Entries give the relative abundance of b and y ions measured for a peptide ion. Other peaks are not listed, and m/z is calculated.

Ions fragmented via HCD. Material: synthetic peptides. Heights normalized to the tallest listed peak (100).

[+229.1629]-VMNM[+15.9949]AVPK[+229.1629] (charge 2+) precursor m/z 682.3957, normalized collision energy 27
	mz = 329.239 RelativeIntensity = 31 ann = b1
	mz = 376.276 RelativeIntensity = 4 ann = y1
	mz = 460.279 RelativeIntensity = 14 ann = b2
	mz = 473.328 RelativeIntensity = 100 ann = y2
	mz = 518.280 RelativeIntensity = 1 ann = y7(2+)
	mz = 572.397 RelativeIntensity = 8 ann = y3
	mz = 574.322 RelativeIntensity = 9 ann = b3
	mz = 643.434 RelativeIntensity = 10 ann = y4
	mz = 721.357 RelativeIntensity = 5 ann = b4
	mz = 790.469 RelativeIntensity = 3 ann = y5
	mz = 792.395 RelativeIntensity = 10 ann = b5
	mz = 891.463 RelativeIntensity = 33 ann = b6
	mz = 904.512 RelativeIntensity = 4 ann = y6
	mz = 1035.553 RelativeIntensity = 8 ann = y7

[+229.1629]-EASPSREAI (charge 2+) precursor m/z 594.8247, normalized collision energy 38
	mz = 132.102 RelativeIntensity = 20 ann = y1
	mz = 203.139 RelativeIntensity = 20 ann = y2
	mz = 359.213 RelativeIntensity = 20 ann = b1
	mz = 429.238 RelativeIntensity = 60 ann = b6(2+)
	mz = 430.250 RelativeIntensity = 10 ann = b2
	mz = 493.759 RelativeIntensity = 30 ann = b7(2+)
	mz = 517.282 RelativeIntensity = 100 ann = b3
	mz = 529.277 RelativeIntensity = 50 ann = b8(2+)
	mz = 672.367 RelativeIntensity = 30 ann = y6
	mz = 701.367 RelativeIntensity = 20 ann = b5
	mz = 830.437 RelativeIntensity = 20 ann = y8

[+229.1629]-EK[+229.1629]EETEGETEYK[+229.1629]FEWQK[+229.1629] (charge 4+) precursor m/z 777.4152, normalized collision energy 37
	mz = 358.739 RelativeIntensity = 11 ann = b2(2+)
	mz = 359.213 RelativeIntensity = 22 ann = b1
	mz = 376.276 RelativeIntensity = 89 ann = y1
	mz = 423.260 RelativeIntensity = 42 ann = b3(2+)
	mz = 487.782 RelativeIntensity = 74 ann = b4(2+)
	mz = 504.334 RelativeIntensity = 66 ann = y2
	mz = 538.305 RelativeIntensity = 34 ann = b5(2+)
	mz = 539.301 RelativeIntensity = 3 ann = y8(3+)
	mz = 602.827 RelativeIntensity = 57 ann = b6(2+)
	mz = 631.337 RelativeIntensity = 35 ann = b7(2+)
	mz = 662.395 RelativeIntensity = 29 ann = y6(2+)
	mz = 690.414 RelativeIntensity = 100 ann = y3
	mz = 695.859 RelativeIntensity = 68 ann = b8(2+)
	mz = 714.379 RelativeIntensity = 42 ann = b12(3+)
	mz = 716.471 RelativeIntensity = 3 ann = b2
	mz = 743.927 RelativeIntensity = 38 ann = y7(2+)
	mz = 746.383 RelativeIntensity = 35 ann = b9(2+)
	mz = 763.402 RelativeIntensity = 20 ann = b13(3+)
	mz = 806.416 RelativeIntensity = 60 ann = b14(3+)
	mz = 808.448 RelativeIntensity = 18 ann = y8(2+)
	mz = 810.904 RelativeIntensity = 74 ann = b10(2+)
	mz = 819.456 RelativeIntensity = 65 ann = y4
	mz = 845.513 RelativeIntensity = 8 ann = b3
	mz = 858.972 RelativeIntensity = 28 ann = y9(2+)
	mz = 868.442 RelativeIntensity = 14 ann = b15(3+)
	mz = 892.436 RelativeIntensity = 28 ann = b11(2+)
	mz = 911.128 RelativeIntensity = 12 ann = b16(3+)
	mz = 916.816 RelativeIntensity = 14 ann = y16(3+)
	mz = 923.493 RelativeIntensity = 11 ann = y10(2+)
	mz = 952.004 RelativeIntensity = 45 ann = y11(2+)
	mz = 966.525 RelativeIntensity = 74 ann = y5
	mz = 974.556 RelativeIntensity = 15 ann = b4
	mz = 1016.525 RelativeIntensity = 14 ann = y12(2+)
	mz = 1067.049 RelativeIntensity = 32 ann = y13(2+)
	mz = 1071.064 RelativeIntensity = 12 ann = b12(2+)
	mz = 1075.604 RelativeIntensity = 5 ann = b5
	mz = 1131.570 RelativeIntensity = 25 ann = y14(2+)
	mz = 1144.599 RelativeIntensity = 9 ann = b13(2+)
	mz = 1196.091 RelativeIntensity = 12 ann = y15(2+)
	mz = 1204.646 RelativeIntensity = 11 ann = b6
	mz = 1209.120 RelativeIntensity = 23 ann = b14(2+)
	mz = 1261.668 RelativeIntensity = 5 ann = b7
	mz = 1323.782 RelativeIntensity = 5 ann = y6
	mz = 1390.710 RelativeIntensity = 17 ann = b8
	mz = 1620.801 RelativeIntensity = 9 ann = b10

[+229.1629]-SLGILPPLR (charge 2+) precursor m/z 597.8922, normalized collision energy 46
	mz = 175.119 RelativeIntensity = 59 ann = y1
	mz = 288.203 RelativeIntensity = 3 ann = y2
	mz = 317.202 RelativeIntensity = 30 ann = b1
	mz = 385.256 RelativeIntensity = 8 ann = y3
	mz = 430.286 RelativeIntensity = 14 ann = b2
	mz = 482.309 RelativeIntensity = 37 ann = y4
	mz = 487.308 RelativeIntensity = 100 ann = b3
	mz = 595.393 RelativeIntensity = 7 ann = y5
	mz = 600.392 RelativeIntensity = 81 ann = b4
	mz = 708.477 RelativeIntensity = 2 ann = y6
	mz = 713.476 RelativeIntensity = 37 ann = b5
	mz = 765.498 RelativeIntensity = 9 ann = y7
	mz = 878.582 RelativeIntensity = 5 ann = y8

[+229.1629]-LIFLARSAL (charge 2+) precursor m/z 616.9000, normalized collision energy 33
	mz = 132.102 RelativeIntensity = 9 ann = y1
	mz = 203.139 RelativeIntensity = 14 ann = y2
	mz = 290.171 RelativeIntensity = 6 ann = y3
	mz = 343.254 RelativeIntensity = 100 ann = b1
	mz = 446.272 RelativeIntensity = 5 ann = y4
	mz = 456.338 RelativeIntensity = 55 ann = b2
	mz = 472.318 RelativeIntensity = 82 ann = b6(2+)
	mz = 515.834 RelativeIntensity = 25 ann = b7(2+)
	mz = 517.309 RelativeIntensity = 12 ann = y5
	mz = 551.353 RelativeIntensity = 44 ann = b8(2+)
	mz = 603.407 RelativeIntensity = 39 ann = b3
	mz = 630.393 RelativeIntensity = 17 ann = y6
	mz = 716.491 RelativeIntensity = 39 ann = b4
	mz = 777.462 RelativeIntensity = 44 ann = y7
	mz = 787.528 RelativeIntensity = 20 ann = b5
	mz = 890.546 RelativeIntensity = 59 ann = y8

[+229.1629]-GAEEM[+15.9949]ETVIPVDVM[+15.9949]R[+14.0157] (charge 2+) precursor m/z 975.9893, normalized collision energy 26
	mz = 189.135 RelativeIntensity = 20 ann = y1
	mz = 287.192 RelativeIntensity = 7 ann = b1
	mz = 358.229 RelativeIntensity = 10 ann = b2
	mz = 435.238 RelativeIntensity = 92 ann = y3
	mz = 487.271 RelativeIntensity = 25 ann = b3
	mz = 550.265 RelativeIntensity = 4 ann = y4
	mz = 616.314 RelativeIntensity = 26 ann = b4
	mz = 746.387 RelativeIntensity = 74 ann = y6
	mz = 763.349 RelativeIntensity = 5 ann = b5
	mz = 859.471 RelativeIntensity = 24 ann = y7
	mz = 892.392 RelativeIntensity = 19 ann = b6
	mz = 958.539 RelativeIntensity = 11 ann = y8
	mz = 993.440 RelativeIntensity = 12 ann = b7
	mz = 1059.587 RelativeIntensity = 21 ann = y9
	mz = 1092.508 RelativeIntensity = 29 ann = b8
	mz = 1188.629 RelativeIntensity = 7 ann = y10
	mz = 1205.592 RelativeIntensity = 100 ann = b9
	mz = 1335.665 RelativeIntensity = 5 ann = y11
	mz = 1464.707 RelativeIntensity = 8 ann = y12
	mz = 1516.740 RelativeIntensity = 37 ann = b12

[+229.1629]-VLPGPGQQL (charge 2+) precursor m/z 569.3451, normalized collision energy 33
	mz = 132.102 RelativeIntensity = 2 ann = y1
	mz = 260.160 RelativeIntensity = 10 ann = y2
	mz = 329.239 RelativeIntensity = 19 ann = b1
	mz = 442.323 RelativeIntensity = 77 ann = b2
	mz = 539.375 RelativeIntensity = 3 ann = b3
	mz = 542.293 RelativeIntensity = 7 ann = y5
	mz = 596.397 RelativeIntensity = 100 ann = b4
	mz = 599.315 RelativeIntensity = 2 ann = y6
	mz = 696.367 RelativeIntensity = 11 ann = y7
	mz = 750.471 RelativeIntensity = 20 ann = b6
	mz = 878.530 RelativeIntensity = 29 ann = b7
	mz = 1006.588 RelativeIntensity = 2 ann = b8

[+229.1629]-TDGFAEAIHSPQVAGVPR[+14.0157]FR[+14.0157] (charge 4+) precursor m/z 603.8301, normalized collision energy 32
	mz = 189.135 RelativeIntensity = 3 ann = y1
	mz = 302.190 RelativeIntensity = 1 ann = y4(2+)
	mz = 331.218 RelativeIntensity = 1 ann = b1
	mz = 336.203 RelativeIntensity = 1 ann = y2
	mz = 385.565 RelativeIntensity = 2 ann = y10(3+)
	mz = 414.575 RelativeIntensity = 1 ann = y11(3+)
	mz = 415.753 RelativeIntensity = 2 ann = y7(2+)
	mz = 446.245 RelativeIntensity = 5 ann = b2
	mz = 460.262 RelativeIntensity = 36 ann = y12(3+)
	mz = 465.288 RelativeIntensity = 2 ann = y8(2+)
	mz = 497.956 RelativeIntensity = 4 ann = y13(3+)
	mz = 503.266 RelativeIntensity = 4 ann = b3
	mz = 521.635 RelativeIntensity = 6 ann = y14(3+)
	mz = 529.317 RelativeIntensity = 3 ann = y9(2+)
	mz = 564.650 RelativeIntensity = 2 ann = y15(3+)
	mz = 577.843 RelativeIntensity = 100 ann = y10(2+)
	mz = 586.301 RelativeIntensity = 25 ann = b9(2+)
	mz = 588.329 RelativeIntensity = 2 ann = y16(3+)
	mz = 621.359 RelativeIntensity = 99 ann = y11(2+)
	mz = 629.817 RelativeIntensity = 25 ann = b10(2+)
	mz = 650.335 RelativeIntensity = 16 ann = b4
	mz = 656.359 RelativeIntensity = 2 ann = y18(3+)
	mz = 678.343 RelativeIntensity = 1 ann = b11(2+)
	mz = 689.889 RelativeIntensity = 75 ann = y12(2+)
	mz = 721.372 RelativeIntensity = 16 ann = b5
	mz = 742.062 RelativeIntensity = 1 ann = b19(3+)
	mz = 742.373 RelativeIntensity = 5 ann = b12(2+)
	mz = 746.431 RelativeIntensity = 11 ann = y13(2+)
	mz = 759.462 RelativeIntensity = 1 ann = y6
	mz = 781.949 RelativeIntensity = 7 ann = y14(2+)
	mz = 791.907 RelativeIntensity = 2 ann = b13(2+)
	mz = 830.500 RelativeIntensity = 1 ann = y7
	mz = 846.471 RelativeIntensity = 3 ann = y15(2+)
	mz = 850.414 RelativeIntensity = 22 ann = b6
	mz = 855.936 RelativeIntensity = 3 ann = b15(2+)
	mz = 881.989 RelativeIntensity = 2 ann = y16(2+)
	mz = 905.470 RelativeIntensity = 1 ann = b16(2+)
	mz = 921.452 RelativeIntensity = 38 ann = b7
	mz = 1034.536 RelativeIntensity = 25 ann = b8